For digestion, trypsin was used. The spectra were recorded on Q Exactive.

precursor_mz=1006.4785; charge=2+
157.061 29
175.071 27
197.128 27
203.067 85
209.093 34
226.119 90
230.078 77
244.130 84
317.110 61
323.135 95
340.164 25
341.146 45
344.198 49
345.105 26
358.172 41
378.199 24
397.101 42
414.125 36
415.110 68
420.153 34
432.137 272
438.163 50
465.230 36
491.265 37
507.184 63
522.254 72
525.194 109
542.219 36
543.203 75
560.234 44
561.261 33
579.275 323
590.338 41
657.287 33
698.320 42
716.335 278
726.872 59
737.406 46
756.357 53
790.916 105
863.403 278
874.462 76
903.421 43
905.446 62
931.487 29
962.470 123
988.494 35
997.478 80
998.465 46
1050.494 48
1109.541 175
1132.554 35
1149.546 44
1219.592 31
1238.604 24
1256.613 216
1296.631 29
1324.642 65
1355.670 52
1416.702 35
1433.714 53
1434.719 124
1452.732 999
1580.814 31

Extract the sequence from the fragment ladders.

The precursor's neutral mass is 2010.942 Da, given m/z 1006.4785 and charge 2+.

The y ladder begins at 19.018 (water plus a proton) and is read from the C-terminus:
y? 378.199: +359.181 = an unresolved gap
y? 465.230: +87.031 = S
y? 522.254: +57.024 = G
y? 579.275: +57.021 = G
y? 716.335: +137.060 = H
y? 863.403: +147.068 = F
y? 962.470: +99.067 = V
y? 1109.541: +147.071 = F
y? 1256.613: +147.072 = F
y? 1355.670: +99.057 = V
y? 1452.732: +97.062 = P
y? 1580.814: +128.082 = K
Spacing between the final y ion and MH+: 431.14 = an unresolved gap

The b-ion series, read from the N-terminus, with a start of 1.007 (one proton):
b2 203.067: +202.060 = a gap that fits A + M, or D + S (order open)
b3 317.110: +114.043 = N
b4 432.137: +115.027 = D
b5 560.234: +128.097 = K
b6 657.287: +97.053 = P
b7 756.357: +99.070 = V
b8 903.421: +147.064 = F
b9 1050.494: +147.073 = F
b10 1149.546: +99.052 = V
b11 1296.631: +147.085 = F

What the steps support is (202.060 Da)NDKPVFFVFHGGS(359.181 Da); they leave the rest open.

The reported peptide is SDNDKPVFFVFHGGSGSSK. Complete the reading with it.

SD weighs 202.059, for the gap of 202.060.
GSSK weighs 359.180, for the gap of 359.181.
Whole peptide: calculated 2010.944 Da, measured 2010.942.

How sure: 0.99
Fragment annotation:
* 175.071 = a2
* 197.128 = internal PV
* 203.067 = b2
* 230.078 = internal DN
* 244.130 = internal DK
* 317.110 = b3
* 344.198 = internal PVF
* 345.105 = internal DND
* 358.172 = internal NDK
* 378.199 = y4
* 414.125 = b4-18
* 415.110 = b4-17
* 432.137 = b4
* 465.230 = y5
* 491.265 = internal PVFF
* 522.254 = y6
* 542.219 = b5-18
* 543.203 = b5-17
* 560.234 = b5
* 561.261 = y7-18
* 579.275 = y7
* 590.338 = internal PVFFV
* 657.287 = b6
* 698.320 = y8-18
* 716.335 = y8
* 726.872 = y14(2+)
* 737.406 = internal PVFFVF
* 756.357 = b7
* 790.916 = y15(2+)
* 863.403 = y9
* 903.421 = b8
* 905.446 = y17(2+)
* 962.470 = y10
* 997.478 = precursor-18(2+)
* 1050.494 = b9
* 1109.541 = y11
* 1149.546 = b10
* 1238.604 = y12-18
* 1256.613 = y12
* 1296.631 = b11
* 1355.670 = y13
* 1434.719 = y14-18
* 1452.732 = y14
* 1580.814 = y15